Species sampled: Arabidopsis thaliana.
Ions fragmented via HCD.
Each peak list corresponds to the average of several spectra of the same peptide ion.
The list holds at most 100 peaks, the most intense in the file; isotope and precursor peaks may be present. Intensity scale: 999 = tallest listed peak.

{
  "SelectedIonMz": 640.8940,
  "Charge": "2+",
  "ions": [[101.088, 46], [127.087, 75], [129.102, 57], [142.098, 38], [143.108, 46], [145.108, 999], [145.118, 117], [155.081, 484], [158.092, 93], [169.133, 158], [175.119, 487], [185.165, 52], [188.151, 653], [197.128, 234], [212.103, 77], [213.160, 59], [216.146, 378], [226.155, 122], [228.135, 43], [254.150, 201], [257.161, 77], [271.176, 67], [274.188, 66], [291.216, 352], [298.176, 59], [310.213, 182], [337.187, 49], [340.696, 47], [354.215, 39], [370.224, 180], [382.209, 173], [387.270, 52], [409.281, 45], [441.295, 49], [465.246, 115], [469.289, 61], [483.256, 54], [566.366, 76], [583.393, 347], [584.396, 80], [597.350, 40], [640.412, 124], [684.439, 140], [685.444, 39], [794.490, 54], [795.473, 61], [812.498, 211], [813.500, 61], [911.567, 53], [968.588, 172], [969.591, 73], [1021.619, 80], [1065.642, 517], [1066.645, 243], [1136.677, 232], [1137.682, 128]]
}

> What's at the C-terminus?
That is arginine (R).

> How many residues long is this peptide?
Its length is 11 residues.

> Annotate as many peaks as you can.
- 175.119: y1 +R
- 274.188: y2 +V
- 387.270: y3 +I
- 583.393: y5 +PV
- 684.439: y6 +T
- 812.498: y7 +Q
- 911.567: y8 +V
- 968.588: y9 +G
- 1065.642: y10 +P
- 216.146: b1 +(+144.10)-A
- 370.224: b3 +PG
- 469.289: b4 +V
- 597.350: b5 +Q
- 158.092: y1-NH3
- 257.161: y2-NH3
- 566.366: y5-NH3
- 794.490: y7-H2O
- 188.151: a1
- 441.295: a4
- 127.087: internal PG-CO
- 155.081: internal PG
- 169.133: internal PV-CO
- 185.165: internal VI-CO
- 197.128: internal PV
- 213.160: internal VI
- 228.135: internal VQ
- 254.150: internal PGV
- 298.176: internal TPV
- 310.213: internal PVI
- 382.209: internal PGVQ
- 409.281: internal PVIV
- 483.256: internal PGVQT
- 145.108: tag ion
- 584.396: y5 13C
- 685.444: y6 13C
- 813.500: y7 13C
- 969.591: y9 13C
- 1066.645: y10 13C

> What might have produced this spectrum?
(+144.10)-APGVQTPVIVR
Confidence: 99%

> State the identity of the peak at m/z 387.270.
The annotation at m/z 387.270 is y3, which stands for the last 3 residues (IVR), charge 1+.

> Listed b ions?
b1, b3, b4 and b5.

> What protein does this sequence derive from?
Catalase-2 (CAT2, P25819), residues 92 to 102 (not unique: other genes encoding it, 1).